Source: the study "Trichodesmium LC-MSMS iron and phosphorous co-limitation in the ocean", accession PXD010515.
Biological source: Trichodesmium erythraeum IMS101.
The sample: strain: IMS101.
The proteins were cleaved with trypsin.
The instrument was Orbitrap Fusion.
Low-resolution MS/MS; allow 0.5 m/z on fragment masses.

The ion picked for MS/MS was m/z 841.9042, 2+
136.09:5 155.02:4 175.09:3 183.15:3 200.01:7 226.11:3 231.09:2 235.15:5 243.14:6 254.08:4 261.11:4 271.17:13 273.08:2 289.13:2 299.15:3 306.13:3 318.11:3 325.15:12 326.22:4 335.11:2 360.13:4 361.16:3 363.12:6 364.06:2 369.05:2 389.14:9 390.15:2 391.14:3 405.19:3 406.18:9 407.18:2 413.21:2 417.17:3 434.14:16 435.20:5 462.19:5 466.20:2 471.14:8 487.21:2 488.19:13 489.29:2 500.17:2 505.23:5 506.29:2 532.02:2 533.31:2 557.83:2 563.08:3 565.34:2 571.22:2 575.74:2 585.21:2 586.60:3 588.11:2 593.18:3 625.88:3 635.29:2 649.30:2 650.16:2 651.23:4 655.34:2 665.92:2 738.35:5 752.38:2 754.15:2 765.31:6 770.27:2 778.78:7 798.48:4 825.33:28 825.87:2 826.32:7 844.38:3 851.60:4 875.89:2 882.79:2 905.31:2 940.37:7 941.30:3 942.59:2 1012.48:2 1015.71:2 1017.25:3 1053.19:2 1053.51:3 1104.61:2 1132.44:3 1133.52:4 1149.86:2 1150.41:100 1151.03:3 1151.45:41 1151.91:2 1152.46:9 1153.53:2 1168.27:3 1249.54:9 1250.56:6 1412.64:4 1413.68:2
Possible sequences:
* AGAAYVPLDSSYPSER 99%
Calculated monoisotopic mass: 1681.7948 Da; Error: -0.5 ppm; Intensity explained: 49%; Organism: Trichodesmium erythraeum; Precursor neutral mass: 1681.794 Da
Matched peaks:
m/z 1150.41: y10
m/z 825.33: y7
m/z 434.14: b5
m/z 488.19: y4
m/z 271.17: b4
m/z 406.18: a5
m/z 1249.54: y11
m/z 200.01: b3
m/z 940.37: y8
m/z 243.14: a4
m/z 1250.56: y11+i
m/z 435.20: b5+i
m/z 136.09: imm Y
m/z 738.35: y6
m/z 505.23: a6
m/z 651.23: y5
m/z 1412.64: y12
m/z 1133.52: y10-17
m/z 941.30: y8+i
m/z 1132.44: y10-18
m/z 175.09: y1
m/z 391.14: y3
m/z 1053.51: y9
m/z 1413.68: y12+i
m/z 489.29: y4+i